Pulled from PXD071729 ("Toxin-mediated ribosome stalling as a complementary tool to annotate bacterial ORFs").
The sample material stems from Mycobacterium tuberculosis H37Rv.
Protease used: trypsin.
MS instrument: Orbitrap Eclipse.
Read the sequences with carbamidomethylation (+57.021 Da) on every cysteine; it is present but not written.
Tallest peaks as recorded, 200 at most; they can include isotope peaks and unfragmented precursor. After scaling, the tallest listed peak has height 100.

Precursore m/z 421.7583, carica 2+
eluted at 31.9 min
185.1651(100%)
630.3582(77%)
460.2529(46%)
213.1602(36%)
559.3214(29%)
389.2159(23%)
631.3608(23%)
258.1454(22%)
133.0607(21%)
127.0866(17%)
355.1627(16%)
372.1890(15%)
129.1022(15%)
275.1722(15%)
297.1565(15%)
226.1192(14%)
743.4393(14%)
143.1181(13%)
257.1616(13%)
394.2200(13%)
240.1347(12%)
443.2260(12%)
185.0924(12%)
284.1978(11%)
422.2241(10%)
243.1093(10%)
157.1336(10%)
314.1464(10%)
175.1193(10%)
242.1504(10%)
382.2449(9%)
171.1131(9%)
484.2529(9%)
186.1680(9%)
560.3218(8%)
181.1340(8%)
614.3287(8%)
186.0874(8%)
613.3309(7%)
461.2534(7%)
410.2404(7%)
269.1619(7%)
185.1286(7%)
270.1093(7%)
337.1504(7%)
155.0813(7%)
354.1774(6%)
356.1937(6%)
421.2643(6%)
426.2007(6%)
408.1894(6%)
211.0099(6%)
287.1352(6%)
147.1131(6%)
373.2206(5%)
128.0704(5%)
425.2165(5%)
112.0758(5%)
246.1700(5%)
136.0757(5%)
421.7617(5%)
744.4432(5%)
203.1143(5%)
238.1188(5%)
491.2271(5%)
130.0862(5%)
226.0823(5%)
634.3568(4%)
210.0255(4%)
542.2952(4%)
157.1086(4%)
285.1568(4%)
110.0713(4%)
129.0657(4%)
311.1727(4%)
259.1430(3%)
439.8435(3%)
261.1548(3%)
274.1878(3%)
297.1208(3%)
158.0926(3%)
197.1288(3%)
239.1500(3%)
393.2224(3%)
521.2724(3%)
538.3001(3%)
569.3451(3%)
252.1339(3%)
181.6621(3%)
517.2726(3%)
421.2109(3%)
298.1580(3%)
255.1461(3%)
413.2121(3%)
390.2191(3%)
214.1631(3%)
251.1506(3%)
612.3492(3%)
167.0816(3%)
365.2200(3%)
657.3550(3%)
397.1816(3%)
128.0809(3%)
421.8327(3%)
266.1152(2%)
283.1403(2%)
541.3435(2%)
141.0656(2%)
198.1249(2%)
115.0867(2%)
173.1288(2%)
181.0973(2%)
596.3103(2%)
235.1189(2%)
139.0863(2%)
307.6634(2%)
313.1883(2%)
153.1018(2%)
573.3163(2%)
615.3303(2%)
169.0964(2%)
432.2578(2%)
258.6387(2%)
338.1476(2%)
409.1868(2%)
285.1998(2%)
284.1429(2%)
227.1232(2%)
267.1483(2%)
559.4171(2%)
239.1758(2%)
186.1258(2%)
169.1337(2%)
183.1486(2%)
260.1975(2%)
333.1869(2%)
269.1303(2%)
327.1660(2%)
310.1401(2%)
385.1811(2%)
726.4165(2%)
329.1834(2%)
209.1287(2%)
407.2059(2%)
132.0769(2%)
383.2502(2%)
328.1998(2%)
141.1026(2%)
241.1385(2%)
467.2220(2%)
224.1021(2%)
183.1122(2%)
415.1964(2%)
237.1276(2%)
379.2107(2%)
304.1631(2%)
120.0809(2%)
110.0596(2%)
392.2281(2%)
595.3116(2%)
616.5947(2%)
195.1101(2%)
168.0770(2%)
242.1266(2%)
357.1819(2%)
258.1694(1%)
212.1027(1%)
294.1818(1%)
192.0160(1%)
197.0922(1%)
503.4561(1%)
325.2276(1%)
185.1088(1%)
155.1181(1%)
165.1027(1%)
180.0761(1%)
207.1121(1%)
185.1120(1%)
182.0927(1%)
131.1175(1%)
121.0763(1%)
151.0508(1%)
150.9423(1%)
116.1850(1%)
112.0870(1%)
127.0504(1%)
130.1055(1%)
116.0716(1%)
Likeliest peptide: VLAVANQK
ID confidence: 99%
PTMs: none
Chemical formula: C37H67N11O11
Calculated mass: 841.5022 Da
Error: -0.1 ppm
Explained intensity: 53%
Bonds covered: 7 of 7
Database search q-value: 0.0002
Protein: Possible SOJ/para-related protein (Rv3213c, O05853)
What each peak is:
185.1651	a_2
630.3582	y_6
460.2529	y_4
213.1602	b_2
559.3214	y_5
389.2159	y_3
631.3608	y_6 iso1
258.1454	y_2-NH3
372.1890	y_3-NH3
129.1022	y_1-H2O
275.1722	y_2
743.4393	y_7
143.1181	internal AV-CO
257.1616	y_2-H2O
443.2260	y_4-NH3
284.1978	b_3
243.1093	internal NQ
157.1336	internal LA-CO
314.1464	internal ANQ
242.1504	internal AVA
171.1131	internal AV
186.1680	a_2 iso1
560.3218	y_5 iso1
186.0874	internal AN
613.3309	y_6-NH3
461.2534	y_4 iso1
185.1286	internal LA
356.1937	internal AVAN
147.1131	y_1
421.7617	precursor++
744.4432	y_7 iso1
130.0862	y_1-NH3
542.2952	y_5-NH3
285.1568	internal VAN
158.0926	internal AN-CO
413.2121	internal VANQ
390.2191	y_3 iso1
214.1631	b_2 iso1
285.1998	b_3 iso1
726.4165	y_7-NH3
130.1055	y_1-H2O iso1